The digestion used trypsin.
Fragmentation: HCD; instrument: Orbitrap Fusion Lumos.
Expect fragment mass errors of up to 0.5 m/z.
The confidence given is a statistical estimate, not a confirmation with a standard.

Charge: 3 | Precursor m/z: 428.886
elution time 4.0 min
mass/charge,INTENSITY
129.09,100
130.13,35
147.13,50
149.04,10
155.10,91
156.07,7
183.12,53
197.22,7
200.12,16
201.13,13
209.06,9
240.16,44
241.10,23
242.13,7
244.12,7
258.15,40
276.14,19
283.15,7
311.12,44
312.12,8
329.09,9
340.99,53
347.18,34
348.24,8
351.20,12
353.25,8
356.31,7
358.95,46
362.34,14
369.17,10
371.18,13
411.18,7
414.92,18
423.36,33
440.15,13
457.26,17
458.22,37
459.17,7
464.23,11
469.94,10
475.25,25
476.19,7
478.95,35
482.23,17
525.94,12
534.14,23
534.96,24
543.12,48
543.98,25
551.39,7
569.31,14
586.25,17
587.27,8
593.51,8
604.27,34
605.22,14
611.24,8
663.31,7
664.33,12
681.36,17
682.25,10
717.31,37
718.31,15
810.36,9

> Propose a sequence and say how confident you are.
  TNLQFMGQAFK | high

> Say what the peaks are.
| m/z | ion |
|---|---|
| 147.13 | y(1) |
| 183.12 | y(3)++ |
| 681.36 | y(6) |
| 340.99 | y(6)++ |
| 414.92 | y(7)++ |
| 478.95 | y(8)++ |
| 329.09 | b(3) |
| 457.26 | b(4) |
| 604.27 | b(5) |
| 129.09 | y(1)-H2O |
| 347.18 | y(3)-H2O |
| 475.25 | y(4)-H2O |
| 311.12 | b(3)-H2O |
| 440.15 | b(4)-NH3 |
| 276.14 | y(2)-H2O or y(5)++ |
| 605.22 | b(5) isotope |

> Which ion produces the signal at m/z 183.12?
Peak m/z 183.12 -> y(3)++: the last 3 residues (AFK), charge 2+.

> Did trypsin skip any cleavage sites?
No missed cleavages.